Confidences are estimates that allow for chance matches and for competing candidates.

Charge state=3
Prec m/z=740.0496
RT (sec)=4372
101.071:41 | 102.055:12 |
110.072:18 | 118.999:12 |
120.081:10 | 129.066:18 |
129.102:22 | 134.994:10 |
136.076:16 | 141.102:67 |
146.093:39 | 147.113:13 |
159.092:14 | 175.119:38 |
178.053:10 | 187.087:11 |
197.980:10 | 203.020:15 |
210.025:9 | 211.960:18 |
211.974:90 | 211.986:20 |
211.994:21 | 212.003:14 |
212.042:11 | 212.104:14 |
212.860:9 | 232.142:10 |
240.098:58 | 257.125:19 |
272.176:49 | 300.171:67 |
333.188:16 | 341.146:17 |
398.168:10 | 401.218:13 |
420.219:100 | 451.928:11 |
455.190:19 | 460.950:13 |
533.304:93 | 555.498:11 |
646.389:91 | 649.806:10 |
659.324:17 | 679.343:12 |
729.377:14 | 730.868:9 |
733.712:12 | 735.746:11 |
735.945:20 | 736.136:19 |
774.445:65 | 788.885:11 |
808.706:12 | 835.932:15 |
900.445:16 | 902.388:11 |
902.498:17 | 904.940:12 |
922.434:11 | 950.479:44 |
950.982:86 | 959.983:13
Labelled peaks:
mz,ion
175.12,y1+ +R
232.14,y2+ +G
333.19,y3+ +T
420.22,y4+ +S
533.30,y5+ +L
646.39,y6+ +L
774.45,y7+ +Q
902.50,y8+ +Q
649.81,b11-H2O++
401.22,int(LWT)
101.07,Q immonium
102.06,E immonium
159.09,W immonium
Assignment: (+43.01)-EGSRLWTEGEKQQLLSTGR
Chance of being right: 0.75
Other contenders: EGSRLWTEGEK(+43.01)QQLLSTGR, probability 0.10
Neutral mass: 2217.127 Da

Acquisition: The sample was sourced from Homo sapiens. Conditions of this sample: strain: U2OS; material: cells; method: Q Exactive HF. The proteins underwent trypsin digestion. Spectra were acquired by HCD fragmentation.